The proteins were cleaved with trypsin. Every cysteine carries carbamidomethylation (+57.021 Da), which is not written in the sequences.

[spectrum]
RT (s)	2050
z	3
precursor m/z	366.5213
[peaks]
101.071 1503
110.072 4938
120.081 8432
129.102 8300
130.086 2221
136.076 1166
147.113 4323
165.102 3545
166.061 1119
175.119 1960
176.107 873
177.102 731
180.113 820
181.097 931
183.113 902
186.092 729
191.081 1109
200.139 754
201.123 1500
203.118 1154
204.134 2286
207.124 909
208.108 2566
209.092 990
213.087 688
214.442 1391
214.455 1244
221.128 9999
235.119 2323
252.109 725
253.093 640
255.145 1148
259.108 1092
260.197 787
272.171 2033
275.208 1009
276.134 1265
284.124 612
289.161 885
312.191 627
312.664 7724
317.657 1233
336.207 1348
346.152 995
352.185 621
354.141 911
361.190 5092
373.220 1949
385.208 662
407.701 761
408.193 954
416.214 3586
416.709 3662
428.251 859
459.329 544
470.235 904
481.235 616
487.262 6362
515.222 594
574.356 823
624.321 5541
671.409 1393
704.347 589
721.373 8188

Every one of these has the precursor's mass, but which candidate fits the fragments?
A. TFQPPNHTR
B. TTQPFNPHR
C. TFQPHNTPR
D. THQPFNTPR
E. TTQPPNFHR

Answer: C

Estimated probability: 99%
Ions assigned:
ion	m/z
y1	175.119
y2	272.171
y3	373.220
y4	487.262
y5	624.321
y5²⁺	312.664
y6	721.373
y6²⁺	361.190
y2-NH3	255.145
y4-NH3	470.235
y6-NH3	704.347
y6-H2O²⁺	352.185
y7-H2O²⁺	416.214
y7-NH3²⁺	416.709
a2	221.128
int(PH-CO)	207.124
int(PH)	235.119
int(HN)	252.109
int(FQ)	276.134
imm(Q)	101.071
imm(H)	110.072
imm(F)	120.081
Probable co-eluting peptide: AKEVPDAIKK/3 at m/z 366.89, with y1 147.113, b2 200.139, y2 275.208, b4 428.251, y4 459.329, y5 574.356, y6 671.409